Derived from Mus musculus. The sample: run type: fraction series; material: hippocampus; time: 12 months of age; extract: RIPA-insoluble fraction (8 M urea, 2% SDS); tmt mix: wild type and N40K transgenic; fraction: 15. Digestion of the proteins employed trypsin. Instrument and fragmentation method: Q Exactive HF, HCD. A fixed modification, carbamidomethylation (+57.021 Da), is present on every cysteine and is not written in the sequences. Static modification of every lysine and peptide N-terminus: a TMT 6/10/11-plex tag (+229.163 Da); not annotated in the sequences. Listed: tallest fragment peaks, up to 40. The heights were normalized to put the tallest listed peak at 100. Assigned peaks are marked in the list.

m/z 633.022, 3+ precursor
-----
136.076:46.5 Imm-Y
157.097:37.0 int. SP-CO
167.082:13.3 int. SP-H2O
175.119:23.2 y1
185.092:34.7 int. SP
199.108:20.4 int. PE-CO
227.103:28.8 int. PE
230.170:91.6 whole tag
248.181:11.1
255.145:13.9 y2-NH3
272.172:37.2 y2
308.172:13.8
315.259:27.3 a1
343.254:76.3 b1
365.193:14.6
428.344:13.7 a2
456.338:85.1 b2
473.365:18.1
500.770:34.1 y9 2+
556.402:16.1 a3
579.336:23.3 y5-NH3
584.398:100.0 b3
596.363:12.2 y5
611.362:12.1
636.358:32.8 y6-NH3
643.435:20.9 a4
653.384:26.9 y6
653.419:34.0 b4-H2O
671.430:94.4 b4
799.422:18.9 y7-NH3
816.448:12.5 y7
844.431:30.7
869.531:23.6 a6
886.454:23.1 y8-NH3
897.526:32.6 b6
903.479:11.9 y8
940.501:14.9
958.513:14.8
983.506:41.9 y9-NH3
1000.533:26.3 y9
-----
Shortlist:
1) LLQSPEPSYGPARPR (confident, 99%)
Calculated monoisotopic mass: 1896.0420 Da; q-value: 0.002; Protein: Ras/Rap GTPase-activating protein SynGAP (Syngap1, F6SEU4); Species: Mus musculus; Observed mass: 1896.044 Da; Cleavage: one end was not made by the enzyme; Residues the ladder does not order: P5-E6, P11-R13